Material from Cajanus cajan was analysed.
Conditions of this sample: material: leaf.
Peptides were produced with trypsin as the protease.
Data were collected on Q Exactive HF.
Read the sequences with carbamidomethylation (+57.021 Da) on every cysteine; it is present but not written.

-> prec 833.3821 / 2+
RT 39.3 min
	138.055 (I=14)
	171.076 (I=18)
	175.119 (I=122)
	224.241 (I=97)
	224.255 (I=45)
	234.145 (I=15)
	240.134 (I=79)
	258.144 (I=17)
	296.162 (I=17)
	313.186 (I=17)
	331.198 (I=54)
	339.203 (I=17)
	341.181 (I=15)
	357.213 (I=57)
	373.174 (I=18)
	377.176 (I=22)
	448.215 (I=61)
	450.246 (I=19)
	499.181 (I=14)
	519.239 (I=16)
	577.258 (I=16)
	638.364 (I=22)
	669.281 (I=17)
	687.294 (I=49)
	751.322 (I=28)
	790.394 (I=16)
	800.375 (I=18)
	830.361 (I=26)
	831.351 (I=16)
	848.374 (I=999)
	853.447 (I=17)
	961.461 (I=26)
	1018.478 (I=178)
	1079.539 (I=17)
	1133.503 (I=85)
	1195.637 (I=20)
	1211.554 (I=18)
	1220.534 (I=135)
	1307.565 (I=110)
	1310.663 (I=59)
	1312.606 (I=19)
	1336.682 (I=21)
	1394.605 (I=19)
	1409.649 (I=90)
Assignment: LGTSSSDGIPSSEASDR (confidence 99%)
Precursor mass error: +0.4 ppm
Explained intensity: 71%
Backbone bonds with an ion: 12 of 16
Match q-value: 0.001
Protein: Carbonic anhydrase (KK1_039389, A0A151R9U9)
Species: Cajanus cajan
Observed mass: 1664.750 Da
Order not fixed by the main ion series: L1-T3, S15-D16
Assignments:
- 848.37: y8
- 1018.48: y10
- 1220.53: y12
- 175.12: y1
- 1307.57: y13
- 1133.50: y11
- 448.22: y4
- 687.29: b8-H2O
- 751.32: y7
- 961.46: y9
- 830.36: y8-H2O
- 377.18: y3
- 1394.61: y14
- 373.17: internal-SDGI
- 800.38: b9-H2O
- 831.35: y8-NH3
- 577.26: y5
- 341.18: b4-H2O